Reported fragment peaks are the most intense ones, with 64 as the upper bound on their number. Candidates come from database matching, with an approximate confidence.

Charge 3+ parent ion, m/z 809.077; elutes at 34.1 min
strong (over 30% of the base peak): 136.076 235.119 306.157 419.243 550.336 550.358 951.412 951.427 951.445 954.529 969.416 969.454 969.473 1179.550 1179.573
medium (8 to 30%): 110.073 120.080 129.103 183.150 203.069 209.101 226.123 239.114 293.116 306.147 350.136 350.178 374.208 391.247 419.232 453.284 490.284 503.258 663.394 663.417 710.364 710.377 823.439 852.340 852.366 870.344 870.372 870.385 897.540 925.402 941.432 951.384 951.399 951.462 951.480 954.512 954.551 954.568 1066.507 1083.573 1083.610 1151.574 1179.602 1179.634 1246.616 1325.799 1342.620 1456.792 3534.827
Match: DSGDGVTHTVPIYEGYALPHAIL (confidence 0.99)
Molecular formula: C110H165N27O35
Intensity explained: 45%
Bonds covered: 11 of 22
Observed mass: 2424.209 Da
Order taken from the database: D1-S2, G3-T9, Y16-A17, H20-L23
Labelled peaks:
110.073 imm(H)
136.076 imm(Y)
203.069 b_2
306.157 int. PHA
350.136 int. YEG
374.208 int. PIY
419.243 int. ALPH
453.284 y_4
503.258 int. PIYE
550.336 y_5
663.417 y_6
852.340 b_9-H2O
870.372 b_9
897.540 y_8
941.432 a_10
951.412 b_10-H2O
954.551 y_9
969.416 b_10
1066.507 b_11
1083.573 y_10
1151.574 a_12
1179.573 b_12
1246.616 y_11
1342.620 b_13
1456.792 y_13

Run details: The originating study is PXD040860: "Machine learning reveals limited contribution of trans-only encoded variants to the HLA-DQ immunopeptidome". Species sampled: Homo sapiens. Sample details: run type: fraction series; strain: IHW09090; material: HLA-homozygous B lymphoblastoid cells; medium: RPMI with 15% fetal bovine serum and sodium pyruvate; extract: HLA-DQ-bound peptides (SPVL3 antibody affinity eluate); fraction: RP-HPLC fraction 25. A protease was not used on the sample before the peptides were measured. Instrument for these spectra: TripleTOF 5600.